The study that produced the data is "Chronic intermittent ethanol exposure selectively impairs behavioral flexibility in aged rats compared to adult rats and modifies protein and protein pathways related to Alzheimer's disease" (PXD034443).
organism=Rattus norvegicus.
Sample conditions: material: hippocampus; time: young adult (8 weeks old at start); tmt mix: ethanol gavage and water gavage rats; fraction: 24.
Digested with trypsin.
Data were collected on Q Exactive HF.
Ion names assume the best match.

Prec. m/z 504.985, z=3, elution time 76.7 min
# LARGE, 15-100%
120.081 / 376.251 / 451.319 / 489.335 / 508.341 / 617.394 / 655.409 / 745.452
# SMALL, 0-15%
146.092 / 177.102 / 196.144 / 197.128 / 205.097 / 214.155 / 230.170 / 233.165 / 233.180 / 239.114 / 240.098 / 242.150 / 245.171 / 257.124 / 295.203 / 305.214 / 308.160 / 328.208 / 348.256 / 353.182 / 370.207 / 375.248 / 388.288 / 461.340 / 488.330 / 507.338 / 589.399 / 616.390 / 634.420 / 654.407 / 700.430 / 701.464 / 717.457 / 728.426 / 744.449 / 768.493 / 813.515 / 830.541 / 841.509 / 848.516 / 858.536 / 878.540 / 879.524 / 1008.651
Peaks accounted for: 451.319: y1 +K[+304.2071], 508.341: y2 +G, 655.409: y3 +F, 328.208: y3 2+, 768.493: y4 +L, 376.251: b1 +[+304.2071]-A, 489.335: b2 +I, 617.394: b3 +Q, 745.452: b4 +Q, 858.536: b5 +L, 879.524: y5-NH3, 728.426: b4-NH3, 841.509: b5-NH3, 348.256: a1, 461.340: a2, 589.399: a3, 717.457: a4, 830.541: a5, 177.102: internal-FG-CO, 205.097: internal-FG, 214.155: internal-IQ-CO, 242.150: internal-IQ, 257.124: internal-QQ, 370.207: internal-IQQ, 120.081: Imm-F, 305.214: whole tag
Candidates:
  [+304.2071]-AIQQLFGK[+304.2071] | 99%
Modifications: a TMTpro tag on the N-terminus and a TMTpro tag on K8; Chemical formula: C58[13C]14H119N13[15N]4O17; Calculated monoisotopic mass: 1511.9321 Da; Bonds covered: 7 of 7; Observed mass: 1511.933 Da; Order not shown by the fragments: none